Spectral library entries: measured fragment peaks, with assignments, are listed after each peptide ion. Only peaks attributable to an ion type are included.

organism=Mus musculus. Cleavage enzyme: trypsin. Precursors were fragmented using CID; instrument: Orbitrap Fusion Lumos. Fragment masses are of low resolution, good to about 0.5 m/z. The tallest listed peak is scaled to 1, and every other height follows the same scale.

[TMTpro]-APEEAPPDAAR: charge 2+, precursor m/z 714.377
317.1(0.224) "y3";
348.2(0.134) "a1";
376.1(0.553) "b1";
602.2(0.119) "b3";
626.2(0.201) "y6";
705.3(0.233) "prec-H2O^2";
731.2(0.230) "b4";
802.3(0.360) "b5";
826.3(0.135) "y8";
1052.5(1.000) "y10";
1111.4(0.329) "b8"
How sure: 0.99

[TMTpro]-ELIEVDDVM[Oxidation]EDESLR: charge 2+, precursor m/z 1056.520
434.1(0.453) "b1";
504.2(0.569) "y4";
547.3(0.413) "b2";
660.3(0.540) "b3";
789.5(0.331) "b4";
888.5(0.431) "b5";
994.6(0.603) "y8";
1003.5(1.000) "b6";
1047.6(0.486) "prec-H2O^2";
1109.5(0.660) "y9";
1118.4(0.996) "b7";
1452.6(0.509) "y12";
1608.8(0.414) "b11";
1678.8(0.360) "y14"
How sure: 0.99

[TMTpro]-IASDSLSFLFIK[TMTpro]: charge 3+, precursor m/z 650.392
451.2(0.611) "y1";
452.2(0.106) "y1 iso1";
480.8(0.028) "b7-H2O^2";
546.4(0.031) "y2-H2O";
554.4(0.291) "b8-H2O^2";
563.2(0.109) "b8^2";
564.3(0.371) "y2";
565.3(0.088) "y2 iso1";
620.0(0.798) "b9^2";
693.6(1.000) "b10^2";
711.4(0.249) "y3";
712.4(0.073) "y3 iso1";
749.8(0.420) "b11^2";
824.5(0.026) "y4";
960.4(0.024) "b7-H2O"
How sure: 0.99

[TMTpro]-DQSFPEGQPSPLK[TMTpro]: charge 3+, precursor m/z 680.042
331.2(0.384) "y3^2";
423.1(1.000) "y5^2";
451.2(0.238) "y1";
487.3(0.054) "y6^2";
533.1(0.101) "b7^2";
564.3(0.072) "y2";
597.2(0.389) "b8^2";
620.2(0.091) "y9-H2O^2 or y9-NH3^2";
628.9(0.474) "y9^2";
661.4(0.406) "y3";
662.3(0.095) "y3 iso1";
748.5(0.063) "y4";
782.4(0.911) "b4";
783.4(0.097) "b4 iso1";
794.6(0.070) "b12^2";
827.5(0.050) "y5-H2O";
845.6(0.637) "y5";
1008.4(0.082) "b6";
1193.5(0.641) "b8";
1194.5(0.119) "b8 iso1"
How sure: 0.99